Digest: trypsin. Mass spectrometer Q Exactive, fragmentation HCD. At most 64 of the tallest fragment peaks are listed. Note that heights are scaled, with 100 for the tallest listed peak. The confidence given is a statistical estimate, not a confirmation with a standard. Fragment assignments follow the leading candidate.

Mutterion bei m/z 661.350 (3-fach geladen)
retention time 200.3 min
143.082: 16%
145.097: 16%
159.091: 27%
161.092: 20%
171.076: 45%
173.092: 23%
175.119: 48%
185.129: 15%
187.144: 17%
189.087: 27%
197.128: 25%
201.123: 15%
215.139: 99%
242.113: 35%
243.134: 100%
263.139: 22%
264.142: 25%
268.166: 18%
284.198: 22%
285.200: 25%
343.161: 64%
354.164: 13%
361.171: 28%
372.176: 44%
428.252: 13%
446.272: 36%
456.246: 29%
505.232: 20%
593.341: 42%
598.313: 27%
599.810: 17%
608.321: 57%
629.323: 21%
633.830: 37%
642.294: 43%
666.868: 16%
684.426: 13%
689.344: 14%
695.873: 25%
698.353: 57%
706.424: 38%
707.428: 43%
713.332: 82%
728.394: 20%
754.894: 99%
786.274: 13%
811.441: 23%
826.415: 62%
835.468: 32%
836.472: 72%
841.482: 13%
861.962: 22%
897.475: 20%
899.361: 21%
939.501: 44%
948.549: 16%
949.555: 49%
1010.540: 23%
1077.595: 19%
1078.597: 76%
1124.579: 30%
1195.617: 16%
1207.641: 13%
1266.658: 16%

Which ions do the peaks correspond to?
243.134 -> int(LE), 215.139 -> int(TI), 754.894 -> y14++, 713.332 -> y6, 343.161 -> b4-H2O, 826.415 -> y7, 698.353 -> y13++, 175.119 -> y1, 171.076 -> b2-H2O, 939.501 -> y8, 642.294 -> y5, 633.830 -> y12++, 242.113 -> b3-H2O, 1124.579 -> y10, 456.246 -> b5-H2O, 361.171 -> b4, 189.087 -> b2, 598.313 -> y11++, 197.128 -> int(TI-H2O), 1010.540 -> y9, 811.441 -> y15++, 173.092 -> int(TA), 861.962 -> y16++, 505.232 -> y4, 161.092 -> a2, 897.475 -> y17++, 187.144 -> int(TI-CO), 1195.617 -> y11, 143.082 -> int(AA), 145.097 -> int(TA-CO), 1266.658 -> y12, 185.129 -> int(AL), 689.344 -> y13-H2O++

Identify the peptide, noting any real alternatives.
STATILEAANALIAHNSER [99%]

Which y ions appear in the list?
y1, y4, y5, y6, y7, y8, y9, y10, y11, y12, y13, y14, y15, y16 and y17.

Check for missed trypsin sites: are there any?
Zero missed sites.

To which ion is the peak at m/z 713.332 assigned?
The identity of the m/z 713.332 peak is y6: the last 6 residues (AHNSER), charge 1+.

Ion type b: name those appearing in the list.
b2 and b4.